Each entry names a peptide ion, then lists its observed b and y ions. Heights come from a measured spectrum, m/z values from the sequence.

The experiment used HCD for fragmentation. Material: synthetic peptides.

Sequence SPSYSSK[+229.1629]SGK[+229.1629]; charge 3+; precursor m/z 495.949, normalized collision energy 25
185.092 (rel. 21) "b2"; 272.124 (rel. 8) "b3"; 376.276 (rel. 7) "y1"; 433.297 (rel. 10) "y2";
435.187 (rel. 4) "b4"; 439.297 (rel. 15) "y4^2"; 482.813 (rel. 39) "y5^2"; 483.758 (rel. 24) "b7^2";
520.329 (rel. 32) "y3"; 522.219 (rel. 5) "b5"; 526.329 (rel. 100) "y6^2"; 527.274 (rel. 5) "b8^2";
607.861 (rel. 51) "y7^2"; 651.377 (rel. 80) "y8^2"

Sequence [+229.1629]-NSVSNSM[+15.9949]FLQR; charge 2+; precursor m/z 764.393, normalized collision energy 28
175.119 (rel. 100) "y1"; 303.178 (rel. 25) "y2"; 344.213 (rel. 76) "b1"; 431.245 (rel. 61) "b2";
530.314 (rel. 83) "b3"; 563.330 (rel. 20) "y4"; 617.346 (rel. 35) "b4"; 731.389 (rel. 37) "b5";
818.421 (rel. 32) "b6"; 965.456 (rel. 25) "b7"; 998.472 (rel. 48) "y8"; 1097.541 (rel. 38) "y9";
1112.524 (rel. 33) "b8"; 1184.573 (rel. 23) "y10"; 1225.608 (rel. 21) "b9"; 1353.667 (rel. 25) "b10"

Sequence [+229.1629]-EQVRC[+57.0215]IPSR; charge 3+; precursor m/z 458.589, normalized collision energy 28
175.119 (rel. 72) "y1"; 180.106 (rel. 6) "y3^2"; 262.151 (rel. 5) "y2"; 316.663 (rel. 5) "y5^2";
359.204 (rel. 89) "y3"; 371.724 (rel. 51) "b4^2"; 444.248 (rel. 26) "y7^2"; 451.739 (rel. 36) "b5^2";
472.288 (rel. 29) "y4"; 487.271 (rel. 37) "b2"; 508.281 (rel. 100) "b6^2"; 586.340 (rel. 30) "b3";
600.324 (rel. 95) "b8^2"; 632.318 (rel. 29) "y5"

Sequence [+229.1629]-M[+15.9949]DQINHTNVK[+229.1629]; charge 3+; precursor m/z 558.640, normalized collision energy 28
376.276 (rel. 47) "y1"; 414.250 (rel. 43) "y5^2"; 471.272 (rel. 14) "y6^2"; 475.344 (rel. 28) "y2";
492.233 (rel. 17) "b2"; 492.742 (rel. 34) "b6^2"; 543.266 (rel. 35) "b7^2"; 589.387 (rel. 100) "y3";
600.287 (rel. 10) "b8^2"; 620.291 (rel. 15) "b3"; 649.822 (rel. 11) "b9^2"; 690.435 (rel. 73) "y4";
733.375 (rel. 14) "b4"; 827.494 (rel. 11) "y5"; 847.418 (rel. 40) "b5"; 941.537 (rel. 3) "y6"

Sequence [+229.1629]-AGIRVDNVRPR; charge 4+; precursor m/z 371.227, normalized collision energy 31
136.589 (rel. 7) "y2^2"; 175.119 (rel. 53) "y1"; 214.640 (rel. 3) "y3^2"; 264.174 (rel. 7) "y4^2";
272.172 (rel. 62) "y2"; 301.207 (rel. 15) "b1"; 314.211 (rel. 22) "b4^2"; 321.196 (rel. 84) "y5^2";
337.865 (rel. 4) "y8^3"; 358.229 (rel. 57) "b2"; 363.745 (rel. 3) "b5^2"; 378.709 (rel. 16) "y6^2";
394.567 (rel. 7) "y10^3"; 404.245 (rel. 9) "b9^3"; 421.258 (rel. 100) "b6^2"; 428.243 (rel. 39) "y7^2";
436.596 (rel. 11) "b10^3"; 471.313 (rel. 19) "b3"; 478.280 (rel. 67) "b7^2"; 527.814 (rel. 19) "b8^2"

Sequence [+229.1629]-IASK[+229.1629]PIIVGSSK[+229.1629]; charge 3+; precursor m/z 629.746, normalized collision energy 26
343.254 (rel. 15) "b1"; 376.276 (rel. 7) "y1"; 414.291 (rel. 7) "b2"; 429.794 (rel. 56) "b4^2";
463.308 (rel. 6) "y2"; 501.323 (rel. 3) "b3"; 515.329 (rel. 3) "y8^2"; 534.863 (rel. 46) "b6^2";
550.340 (rel. 10) "y3"; 591.405 (rel. 100) "b7^2"; 607.361 (rel. 51) "y4"; 640.939 (rel. 80) "b8^2";
669.450 (rel. 20) "b9^2"; 693.958 (rel. 5) "y9^2"; 706.430 (rel. 46) "y5"; 712.966 (rel. 11) "b10^2";
737.474 (rel. 15) "y10^2"; 756.482 (rel. 4) "b11^2"; 772.992 (rel. 34) "y11^2"; 819.514 (rel. 16) "y6";
1029.651 (rel. 18) "y8"

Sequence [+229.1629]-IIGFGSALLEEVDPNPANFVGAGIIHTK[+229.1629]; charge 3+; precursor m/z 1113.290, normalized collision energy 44
307.695 (rel. 3) "y3^2"; 343.254 (rel. 65) "b1"; 364.237 (rel. 2) "y4^2"; 376.276 (rel. 43) "y1";
456.338 (rel. 41) "b2"; 477.323 (rel. 71) "y2"; 513.360 (rel. 40) "b3"; 614.382 (rel. 68) "y3";
660.428 (rel. 30) "b4"; 717.450 (rel. 30) "b5"; 727.466 (rel. 26) "y4"; 804.482 (rel. 61) "b6";
840.550 (rel. 4) "y5"; 875.519 (rel. 100) "b7"; 897.572 (rel. 15) "y6"; 968.609 (rel. 5) "y7";
988.603 (rel. 74) "b8"; 1025.630 (rel. 25) "y8"; 1101.687 (rel. 21) "b9"; 1124.699 (rel. 8) "y9";
1230.729 (rel. 17) "b10"; 1271.767 (rel. 3) "y10"; 1359.772 (rel. 13) "b11"; 1385.810 (rel. 5) "y11";
1458.841 (rel. 4) "b12"; 1553.900 (rel. 2) "y13"; 1573.867 (rel. 6) "b13"